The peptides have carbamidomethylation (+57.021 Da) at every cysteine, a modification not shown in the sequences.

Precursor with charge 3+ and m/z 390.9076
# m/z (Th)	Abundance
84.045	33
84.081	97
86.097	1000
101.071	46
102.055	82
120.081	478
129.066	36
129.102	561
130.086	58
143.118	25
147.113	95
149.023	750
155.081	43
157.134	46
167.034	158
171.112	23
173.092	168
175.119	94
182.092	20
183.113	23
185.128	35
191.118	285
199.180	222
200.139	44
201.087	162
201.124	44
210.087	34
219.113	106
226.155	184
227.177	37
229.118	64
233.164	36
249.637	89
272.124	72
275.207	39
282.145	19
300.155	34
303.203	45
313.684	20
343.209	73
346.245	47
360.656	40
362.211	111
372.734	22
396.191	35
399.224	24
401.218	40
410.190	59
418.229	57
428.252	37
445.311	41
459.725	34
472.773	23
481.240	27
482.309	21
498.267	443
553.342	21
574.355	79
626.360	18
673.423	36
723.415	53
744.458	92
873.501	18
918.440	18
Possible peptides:
* LIAEAVEVAKK - 99%
Chemical formula: C53H95N13O16 | Share of listed intensity explained: 40% | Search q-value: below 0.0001 | From protein: beta-glucosidase (CCNA_03149, A0A0H3CBJ4) | Residues: 537-547 | Neutral mass: 1169.701 Da | Order not shown by the fragments: none
Matched peaks: immonium E-H2O 84.045, immonium K-NH3 84.081, immonium L/I 86.097, immonium E 102.055, y1-H2O 129.102, y1-NH3 130.086, y1 147.113, a2 199.180, b2 227.177, int. AEA 272.124, y2 275.207, int. EAV-H2O 282.145, int. EAV 300.155, y3 346.245, y7++ 372.734, int. AVEV 399.224, y8-H2O++ 428.252, y4 445.311, y9++ 472.773, y5 574.355, y6 673.423, y7 744.458, y8 873.501

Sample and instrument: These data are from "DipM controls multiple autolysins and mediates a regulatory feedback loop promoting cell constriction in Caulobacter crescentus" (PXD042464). Sampled organism(s): Caulobacter vibrioides. The study maps protein interaction partners of the cell-division regulator DipM and its autolysin targets in Caulobacter crescentus by crosslinking co-immunoprecipitation and mass spectrometry. These runs belong to the SdpA-FLAG bait experiment, in which the FLAG-tagged lytic transglycosylase SdpA is compared with an untagged SdpA control strain. Conditions of this sample: strain: NA1000 derivative; material: cells; extract: anti-FLAG co-immunoprecipitation after formaldehyde crosslinking. Protein digestion was performed with trypsin. Note that the data were acquired on Q Exactive Plus with HCD fragmentation.